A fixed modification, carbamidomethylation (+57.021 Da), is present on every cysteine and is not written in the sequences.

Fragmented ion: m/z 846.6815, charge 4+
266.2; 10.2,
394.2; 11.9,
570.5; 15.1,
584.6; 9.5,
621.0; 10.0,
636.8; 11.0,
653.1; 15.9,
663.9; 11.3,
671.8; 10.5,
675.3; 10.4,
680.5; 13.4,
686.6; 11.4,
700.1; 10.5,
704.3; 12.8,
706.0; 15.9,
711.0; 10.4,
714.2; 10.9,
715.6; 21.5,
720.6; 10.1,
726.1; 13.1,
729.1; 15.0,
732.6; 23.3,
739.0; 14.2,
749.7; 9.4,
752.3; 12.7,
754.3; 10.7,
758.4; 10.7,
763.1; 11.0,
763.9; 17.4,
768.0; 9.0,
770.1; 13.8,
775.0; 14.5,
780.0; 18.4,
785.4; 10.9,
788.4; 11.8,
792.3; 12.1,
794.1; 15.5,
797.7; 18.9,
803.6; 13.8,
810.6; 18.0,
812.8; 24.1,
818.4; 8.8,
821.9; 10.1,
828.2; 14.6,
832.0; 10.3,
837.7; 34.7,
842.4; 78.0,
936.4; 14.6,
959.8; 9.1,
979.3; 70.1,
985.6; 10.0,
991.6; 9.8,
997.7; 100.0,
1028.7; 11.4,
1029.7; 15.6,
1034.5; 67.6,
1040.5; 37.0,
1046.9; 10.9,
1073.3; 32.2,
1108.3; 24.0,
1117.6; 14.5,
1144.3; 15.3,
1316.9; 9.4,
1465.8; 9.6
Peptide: HKQPSSSGGSGSAASTPEHKPTKPQHAQKTTTK
Confidence: secure, 99%
Calculated monoisotopic mass: 3382.6978 Da; Precursor error: -0.3 ppm; Intensity explained: 43%; Cleavages seen: 11 of 32; Source protein: SRC kinase signaling inhibitor 1 isoform X1 (SRCIN1, A0A6J0SXU0); Taxon: Pogona vitticeps; Residues the ladder does not order: H1-K2, P4-S7, G8-S12, E18-H19, P21-K23, P24-K33
Fragment ions: 997.7 (y30+++), 842.4 (parent-H2O++++), 979.3 (y17++), 1040.5 (y31+++), 1073.3 (y19++), 797.7 (y14++), 653.1 (y17+++), 1029.7 (y18++), 1144.3 (y21++), 570.5 (y10++), 752.3 (b7), 792.3 (b8-NH3 or y22+++), 394.2 (b3), 663.9 (b15++), 763.1 (b17++), 714.2 (b16++), 266.2 (b2), 1465.8 (y13), 1316.9 (y26++)

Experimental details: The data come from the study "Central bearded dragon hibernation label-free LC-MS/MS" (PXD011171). Sample species: Pogona vitticeps. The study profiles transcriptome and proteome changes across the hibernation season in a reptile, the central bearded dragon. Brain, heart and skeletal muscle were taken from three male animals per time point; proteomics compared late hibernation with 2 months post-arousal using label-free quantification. Enzymatic digestion was performed using trypsin. Spectra were acquired on Orbitrap Fusion Lumos. Fragments were measured at unit resolution, so match them within 0.5 m/z.